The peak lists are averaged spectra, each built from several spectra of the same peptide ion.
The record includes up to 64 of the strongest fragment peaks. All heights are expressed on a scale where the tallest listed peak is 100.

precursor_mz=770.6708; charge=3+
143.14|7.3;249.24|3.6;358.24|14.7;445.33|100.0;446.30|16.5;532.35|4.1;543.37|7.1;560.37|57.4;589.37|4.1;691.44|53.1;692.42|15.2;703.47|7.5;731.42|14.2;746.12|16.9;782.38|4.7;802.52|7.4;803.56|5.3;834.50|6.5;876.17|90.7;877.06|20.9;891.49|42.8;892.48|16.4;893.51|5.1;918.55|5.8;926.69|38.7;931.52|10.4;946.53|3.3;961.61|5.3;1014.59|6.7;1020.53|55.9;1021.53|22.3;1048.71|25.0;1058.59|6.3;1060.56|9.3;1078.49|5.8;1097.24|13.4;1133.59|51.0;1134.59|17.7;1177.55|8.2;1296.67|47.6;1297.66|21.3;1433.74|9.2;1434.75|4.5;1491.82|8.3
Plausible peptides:
  VDEDTPYGHYIEAEMDGGVGR (high)
Chemical formula: C98H144N26O37S | Monoisotopic mass: 2308.9906 Da | Explained intensity: 83%
Interpreted peaks:
445.33  y5
876.17  y16²⁺ or b15²⁺
560.37  y6
1020.53  y10
691.44  y7
1133.59  y11
1296.67  y12
891.49  y9
926.69  y17²⁺
1048.71  y19²⁺
1021.53  y10+i
1297.66  y12+i
1134.59  y11+i
746.12  y14²⁺ or b13²⁺
446.30  y5+i
892.48  y9+i
692.42  y7+i
1097.24  y20-H2O²⁺
1433.74  y13
1177.55  b10
543.37  y6-NH3
1014.59  b9
1434.75  y13+i
589.37  b10²⁺
532.35  a5

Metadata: Organism of origin: Zea mays. Fragmentation type: HCD. MS2 resolution: low (0.5 m/z tolerance).